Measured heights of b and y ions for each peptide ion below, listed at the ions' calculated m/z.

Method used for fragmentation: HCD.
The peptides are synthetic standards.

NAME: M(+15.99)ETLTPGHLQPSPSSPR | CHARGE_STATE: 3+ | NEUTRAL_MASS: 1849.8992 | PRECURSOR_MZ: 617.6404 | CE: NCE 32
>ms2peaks
> mz=1259.649 int=120 y12
> mz=1162.596 int=40 y11
> mz=1105.575 int=10 y10
> mz=968.516 int=200 y9
> mz=855.432 int=310 y8
> mz=852.439 int=50 y16^2
> mz=787.918 int=200 y15^2
> mz=746.339 int=10 b7
> mz=737.394 int=80 y14^2
> mz=727.373 int=1000 y7
> mz=680.852 int=350 y13^2
> mz=630.321 int=840 y6
> mz=592.265 int=20 b5
> mz=581.802 int=50 y11^2
> mz=553.291 int=100 y10^2
> mz=543.289 int=190 y5
> mz=442.203 int=30 b8^2
> mz=378.133 int=120 b3
> mz=364.190 int=40 y7^2
> mz=277.085 int=270 b2
> mz=272.172 int=10 y2
> mz=272.148 int=40 y5^2

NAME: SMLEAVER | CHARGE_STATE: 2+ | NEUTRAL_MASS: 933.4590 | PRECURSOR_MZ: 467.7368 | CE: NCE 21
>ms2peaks
> mz=716.394 int=1000 y6
> mz=631.312 int=10 b6
> mz=603.310 int=560 y5
> mz=532.244 int=20 b5
> mz=474.267 int=310 y4
> mz=461.206 int=50 b4
> mz=424.221 int=40 y7^2
> mz=403.230 int=90 y3
> mz=358.701 int=240 y6^2
> mz=332.164 int=120 b3
> mz=304.162 int=40 y2
> mz=219.080 int=440 b2
> mz=175.119 int=20 y1

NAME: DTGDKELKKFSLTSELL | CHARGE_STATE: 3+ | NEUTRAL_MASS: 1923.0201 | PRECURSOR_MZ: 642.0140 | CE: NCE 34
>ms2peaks
> mz=1162.610 int=20 b10
> mz=1015.542 int=30 b9
> mz=896.970 int=140 b16^2
> mz=887.447 int=70 b8
> mz=840.428 int=670 b15^2
> mz=775.907 int=190 b14^2
> mz=759.352 int=180 b7
> mz=732.391 int=320 b13^2
> mz=681.867 int=150 b12^2
> mz=646.268 int=230 b6
> mz=625.325 int=60 b11^2
> mz=581.809 int=50 b10^2
> mz=562.308 int=40 y5
> mz=517.225 int=80 b5
> mz=508.275 int=30 b9^2
> mz=389.130 int=110 b4
> mz=274.103 int=20 b3
> mz=245.186 int=480 y2
> mz=217.082 int=390 b2
> mz=132.102 int=1000 y1

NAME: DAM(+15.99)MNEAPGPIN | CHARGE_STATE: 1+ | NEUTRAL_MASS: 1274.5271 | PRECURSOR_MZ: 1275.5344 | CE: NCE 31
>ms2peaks
> mz=779.270 int=30 b7
> mz=708.233 int=60 b6
> mz=568.309 int=150 y6
> mz=497.272 int=1000 y5
> mz=465.147 int=20 b4
> mz=400.219 int=80 y4
> mz=343.198 int=140 y3
> mz=334.107 int=50 b3

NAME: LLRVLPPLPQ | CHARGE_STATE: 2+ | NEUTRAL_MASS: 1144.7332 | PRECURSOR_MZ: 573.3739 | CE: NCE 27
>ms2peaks
> mz=902.619 int=1000 b8
> mz=692.482 int=20 b6
> mz=595.429 int=220 b5
> mz=551.319 int=180 y5
> mz=500.339 int=50 b9^2
> mz=451.813 int=60 b8^2
> mz=395.271 int=130 b7^2
> mz=346.745 int=120 b6^2
> mz=244.129 int=980 y2
> mz=147.076 int=20 y1

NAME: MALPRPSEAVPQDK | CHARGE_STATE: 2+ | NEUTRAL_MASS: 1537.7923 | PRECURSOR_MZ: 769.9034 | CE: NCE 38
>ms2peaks
> mz=1392.694 int=61 b13
> mz=1277.667 int=102 b12
> mz=1052.556 int=837 b10
> mz=953.487 int=633 b9
> mz=882.450 int=367 b8
> mz=586.320 int=41 y5
> mz=569.323 int=143 b5
> mz=487.251 int=1000 y4
> mz=390.198 int=82 y3
> mz=262.140 int=571 y2
> mz=203.085 int=184 b2
> mz=147.113 int=245 y1

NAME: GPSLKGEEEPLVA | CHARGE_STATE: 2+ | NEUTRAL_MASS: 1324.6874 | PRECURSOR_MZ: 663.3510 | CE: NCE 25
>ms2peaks
> mz=1137.579 int=750 b11
> mz=1024.495 int=20 b10
> mz=971.504 int=10 y9
> mz=927.442 int=500 b9
> mz=798.399 int=70 b8
> mz=669.357 int=50 b7
> mz=618.827 int=720 b12^2
> mz=569.293 int=1000 b11^2
> mz=540.314 int=10 b6
> mz=528.303 int=20 y5
> mz=512.751 int=980 b10^2
> mz=483.293 int=70 b5
> mz=464.225 int=80 b9^2
> mz=399.260 int=250 y4
> mz=355.198 int=40 b4
> mz=302.207 int=10 y3
> mz=242.114 int=20 b3
> mz=189.123 int=380 y2
> mz=155.081 int=20 b2

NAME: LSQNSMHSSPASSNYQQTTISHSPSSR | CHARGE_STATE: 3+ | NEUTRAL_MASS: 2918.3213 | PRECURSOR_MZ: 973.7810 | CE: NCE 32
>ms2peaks
> mz=1591.681 int=30 b15
> mz=1428.617 int=40 b14
> mz=1328.655 int=80 y12
> mz=1227.542 int=40 b12
> mz=1200.597 int=180 y11
> mz=1140.510 int=60 b11
> mz=1130.023 int=70 y21^2
> mz=1072.538 int=240 y10
> mz=1061.493 int=40 y20^2
> mz=1017.977 int=40 y19^2
> mz=974.461 int=1000 y18^2
> mz=971.490 int=210 y9
> mz=924.402 int=20 b17^2
> mz=890.416 int=40 y16^2
> mz=885.388 int=70 b8
> mz=870.443 int=150 y8
> mz=860.373 int=40 b16^2
> mz=846.900 int=20 y15^2
> mz=798.356 int=70 b7
> mz=796.344 int=70 b15^2
> mz=757.359 int=370 y7
> mz=670.327 int=160 y6
> mz=664.831 int=20 y12^2
> mz=600.802 int=40 y11^2
> mz=536.773 int=40 y10^2
> mz=533.268 int=260 y5
> mz=530.257 int=20 b5
> mz=446.236 int=250 y4
> mz=443.225 int=30 b4
> mz=379.183 int=40 y7^2
> mz=335.667 int=30 y6^2
> mz=201.123 int=40 b2
> mz=175.119 int=40 y1

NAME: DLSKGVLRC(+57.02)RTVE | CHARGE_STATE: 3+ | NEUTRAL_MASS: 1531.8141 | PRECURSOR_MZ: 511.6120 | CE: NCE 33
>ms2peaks
> mz=709.401 int=20 y12^2
> mz=664.308 int=10 y5
> mz=652.859 int=1000 y11^2
> mz=643.854 int=60 b11^2
> mz=609.343 int=230 y10^2
> mz=545.295 int=390 y9^2
> mz=516.785 int=20 y8^2
> mz=316.150 int=10 b3
> mz=229.118 int=110 b2
> mz=148.060 int=50 y1

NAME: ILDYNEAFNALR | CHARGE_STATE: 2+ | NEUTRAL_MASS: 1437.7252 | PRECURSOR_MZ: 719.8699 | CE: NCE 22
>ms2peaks
> mz=1325.648 int=56 y11
> mz=1212.564 int=1000 y10
> mz=1097.537 int=278 y9
> mz=934.474 int=500 y8
> mz=820.431 int=333 y7
> mz=819.388 int=111 b7
> mz=748.351 int=111 b6
> mz=691.389 int=500 y6
> mz=663.328 int=222 y11^2
> mz=620.352 int=389 y5
> mz=619.309 int=111 b5
> mz=606.786 int=111 y10^2
> mz=505.266 int=111 b4
> mz=473.283 int=222 y4
> mz=359.240 int=111 y3
> mz=342.202 int=389 b3
> mz=288.203 int=111 y2
> mz=227.175 int=500 b2
> mz=175.119 int=167 y1